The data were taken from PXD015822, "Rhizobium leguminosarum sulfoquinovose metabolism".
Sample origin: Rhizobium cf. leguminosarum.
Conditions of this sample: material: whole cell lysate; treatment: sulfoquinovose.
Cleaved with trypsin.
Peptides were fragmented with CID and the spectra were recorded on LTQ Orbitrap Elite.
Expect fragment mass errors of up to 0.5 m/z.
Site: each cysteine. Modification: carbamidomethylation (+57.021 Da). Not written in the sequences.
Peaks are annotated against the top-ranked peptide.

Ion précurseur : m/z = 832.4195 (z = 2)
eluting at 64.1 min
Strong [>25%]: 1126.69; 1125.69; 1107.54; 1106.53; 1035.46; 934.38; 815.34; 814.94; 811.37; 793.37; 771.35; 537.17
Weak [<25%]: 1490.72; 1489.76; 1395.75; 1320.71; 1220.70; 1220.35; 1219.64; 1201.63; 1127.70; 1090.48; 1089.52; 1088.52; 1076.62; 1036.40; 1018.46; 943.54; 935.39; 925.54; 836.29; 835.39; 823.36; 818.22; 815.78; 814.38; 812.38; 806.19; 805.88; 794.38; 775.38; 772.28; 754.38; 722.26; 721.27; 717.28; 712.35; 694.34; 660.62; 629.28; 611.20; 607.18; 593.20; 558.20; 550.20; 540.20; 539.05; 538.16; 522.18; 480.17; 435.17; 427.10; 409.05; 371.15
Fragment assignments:
b4-H2O 427.10
y3 435.17
b5-H2O 540.20
y4 550.20
b5 558.20
y5 607.18
b6-H2O 611.20
b6 629.28
b7-H2O 712.35
y13++ 717.28
y6 721.27
y6 M+1 722.26
b8-H2O 811.37
b8-H2O M+1 812.38
y7-NH3 818.22
parent-H2O++ 823.36
y7 835.39
b9-H2O 925.54
y8 934.38
y8 M+1 935.39
b9 943.54
y9-NH3 1018.46
y9 1035.46
y9 M+1 1036.40
y10-H2O 1088.52
y10-NH3 1089.52
y10-NH3 M+1 1090.48
y10 1106.53
y10 M+1 1107.54
y11 1219.64
y12 1320.71
b14 1489.76
b14 M+1 1490.72
Leading candidate: ETLTIATVNNGDM(ox)IR - 99%
Modifications: oxidation on M13; Molecular formula: C68H118N20O26S; Calculated mass: 1662.8247 Da; Backbone bonds with an ion: 12 of 14; Specificity: one end was not made by the enzyme; Residues the ladder does not order: E1-T2, M13-I14